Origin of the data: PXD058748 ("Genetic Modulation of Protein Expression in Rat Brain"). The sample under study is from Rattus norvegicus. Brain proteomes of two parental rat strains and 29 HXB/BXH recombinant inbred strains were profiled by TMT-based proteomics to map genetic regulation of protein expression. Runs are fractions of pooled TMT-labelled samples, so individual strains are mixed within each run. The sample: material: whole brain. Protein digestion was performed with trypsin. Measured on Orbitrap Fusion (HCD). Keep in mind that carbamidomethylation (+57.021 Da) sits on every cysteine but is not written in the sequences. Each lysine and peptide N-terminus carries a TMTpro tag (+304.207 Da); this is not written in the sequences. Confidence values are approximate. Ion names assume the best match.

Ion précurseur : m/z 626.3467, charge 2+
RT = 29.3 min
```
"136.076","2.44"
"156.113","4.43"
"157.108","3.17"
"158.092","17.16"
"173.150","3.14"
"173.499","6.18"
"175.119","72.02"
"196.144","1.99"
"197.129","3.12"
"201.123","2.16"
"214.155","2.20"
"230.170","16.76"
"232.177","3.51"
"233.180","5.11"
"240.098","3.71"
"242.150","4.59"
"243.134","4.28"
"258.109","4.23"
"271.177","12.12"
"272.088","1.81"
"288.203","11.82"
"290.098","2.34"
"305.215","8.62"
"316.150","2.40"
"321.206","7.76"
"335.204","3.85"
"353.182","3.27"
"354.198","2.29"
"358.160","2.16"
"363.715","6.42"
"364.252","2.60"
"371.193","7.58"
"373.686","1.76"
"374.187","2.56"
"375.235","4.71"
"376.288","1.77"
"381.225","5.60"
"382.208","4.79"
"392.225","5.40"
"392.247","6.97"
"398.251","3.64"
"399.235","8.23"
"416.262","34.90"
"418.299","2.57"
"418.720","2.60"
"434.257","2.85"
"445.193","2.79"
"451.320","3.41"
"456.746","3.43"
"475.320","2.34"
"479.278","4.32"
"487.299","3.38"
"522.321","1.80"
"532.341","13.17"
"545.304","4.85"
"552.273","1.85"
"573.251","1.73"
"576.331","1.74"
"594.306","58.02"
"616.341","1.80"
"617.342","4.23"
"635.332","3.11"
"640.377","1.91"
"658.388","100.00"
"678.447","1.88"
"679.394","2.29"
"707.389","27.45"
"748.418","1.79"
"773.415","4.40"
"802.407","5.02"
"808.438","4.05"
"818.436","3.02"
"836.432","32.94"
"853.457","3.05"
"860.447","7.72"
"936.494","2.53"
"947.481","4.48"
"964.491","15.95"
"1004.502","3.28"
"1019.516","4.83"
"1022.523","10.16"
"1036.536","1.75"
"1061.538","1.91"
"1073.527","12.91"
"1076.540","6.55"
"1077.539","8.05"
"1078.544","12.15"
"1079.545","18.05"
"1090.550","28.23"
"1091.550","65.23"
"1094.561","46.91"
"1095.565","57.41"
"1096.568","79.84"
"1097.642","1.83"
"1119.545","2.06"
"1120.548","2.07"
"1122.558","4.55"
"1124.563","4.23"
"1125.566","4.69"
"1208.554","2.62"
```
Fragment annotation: 157.108 -> y1-H2O; 158.092 -> y1-NH3; 175.119 -> y1; 214.155 -> internal QL-CO; 240.098 -> internal EQ-H2O; 242.150 -> internal QL; 243.134 -> internal LE; 258.109 -> internal EQ; 271.177 -> y2-NH3; 288.203 -> y2; 305.215 -> cleaved tag; 316.150 -> internal SDL; 353.182 -> internal LEQ-H2O; 358.160 -> internal DLE; 364.252 -> a1; 371.193 -> internal LEQ; 392.247 -> b1; 398.251 -> y3-H2O; 399.235 -> y3-NH3; 416.262 -> y3; 445.193 -> internal SDLE; 479.278 -> b2; 545.304 -> y4; 594.306 -> b3; 617.342 -> precursor-H2O(2+); 640.377 -> y5-H2O; 658.388 -> y5; 679.394 -> a4; 707.389 -> b4; 773.415 -> y6; 808.438 -> a5; 836.432 -> b5; 860.447 -> y7; 936.494 -> a6; 964.491 -> b6
ID: SSDLEQLR
Certainty: 99%
Calculated mass: 1250.6791 Da
Mass error: -0.2 ppm
Cleavages seen: 7 of 7
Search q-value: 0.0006
Protein match: Proton-coupled zinc antiporter SLC30A9, mitochondrial (Slc30a9, A0A8I5ZUD8)
Location: 143-150
Probable co-eluting peptide: IGGHGGEYGEEALQR/3 at m/z 626.32, with 475.320 -> b2; 487.299 -> y4; 532.341 -> b3; 616.341 -> y5; 802.407 -> y7; 1208.554 -> y11